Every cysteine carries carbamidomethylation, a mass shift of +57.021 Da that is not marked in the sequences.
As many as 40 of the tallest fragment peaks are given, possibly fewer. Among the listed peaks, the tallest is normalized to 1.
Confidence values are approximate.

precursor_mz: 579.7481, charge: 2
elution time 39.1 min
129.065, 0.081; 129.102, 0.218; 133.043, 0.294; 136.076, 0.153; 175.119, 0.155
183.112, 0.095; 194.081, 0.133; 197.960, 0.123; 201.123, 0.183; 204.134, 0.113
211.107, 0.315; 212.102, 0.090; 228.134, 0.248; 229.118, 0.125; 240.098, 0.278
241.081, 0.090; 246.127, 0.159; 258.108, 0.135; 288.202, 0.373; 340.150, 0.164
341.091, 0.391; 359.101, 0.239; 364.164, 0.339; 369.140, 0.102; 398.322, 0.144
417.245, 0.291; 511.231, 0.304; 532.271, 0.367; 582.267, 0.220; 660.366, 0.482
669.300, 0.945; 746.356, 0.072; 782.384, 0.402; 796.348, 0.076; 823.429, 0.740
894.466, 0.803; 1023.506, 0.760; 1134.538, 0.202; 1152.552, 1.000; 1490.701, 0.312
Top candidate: ESCLSAFCGK - 99%
Mods: only the fixed ones
Calculated mass: 1157.4845 Da
Error: -2.5 ppm
Matched intensity: 26%
Organism: Schistosoma mansoni
Neutral mass: 1157.482 Da
Fragment ions:
129.065, 0.081 <unassigned>; 129.102, 0.218 <y1-H2O>; 133.043, 0.294 <C(cam) immonium>; 136.076, 0.153 <unassigned>; 175.119, 0.155 <unassigned>
183.112, 0.095 <unassigned>; 194.081, 0.133 <unassigned>; 197.960, 0.123 <unassigned>; 201.123, 0.183 <unassigned>; 204.134, 0.113 <y2>
211.107, 0.315 <unassigned>; 212.102, 0.090 <unassigned>; 228.134, 0.248 <unassigned>; 229.118, 0.125 <unassigned>; 240.098, 0.278 <unassigned>
241.081, 0.090 <unassigned>; 246.127, 0.159 <unassigned>; 258.108, 0.135 <unassigned>; 288.202, 0.373 <unassigned>; 340.150, 0.164 <unassigned>
341.091, 0.391 <unassigned>; 359.101, 0.239 <b3-H2O>; 364.164, 0.339 <y3>; 369.140, 0.102 <unassigned>; 398.322, 0.144 <unassigned>
417.245, 0.291 <unassigned>; 511.231, 0.304 <y4>; 532.271, 0.367 <unassigned>; 582.267, 0.220 <y5>; 660.366, 0.482 <unassigned>
669.300, 0.945 <y6>; 746.356, 0.072 <unassigned>; 782.384, 0.402 <y7>; 796.348, 0.076 <unassigned>; 823.429, 0.740 <unassigned>
894.466, 0.803 <unassigned>; 1023.506, 0.760 <unassigned>; 1134.538, 0.202 <unassigned>; 1152.552, 1.000 <unassigned>; 1490.701, 0.312 <unassigned>
Another precursor seems to contribute: VQQEVEEAYKDELR [z=3] - 175.119 -> y1, 228.134 -> b2, 288.202 -> y2, 417.245 -> y3, 532.271 -> y4, 660.366 -> y5, 823.429 -> y6, 894.466 -> y7, 1023.506 -> y8, 1152.552 -> y9

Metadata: Origin (species): Schistosoma mansoni. The sample: material: esophageal fragment of adult worm; time: adult, 45 days after mouse infection. The digestion used trypsin. Instrument: Q Exactive HF.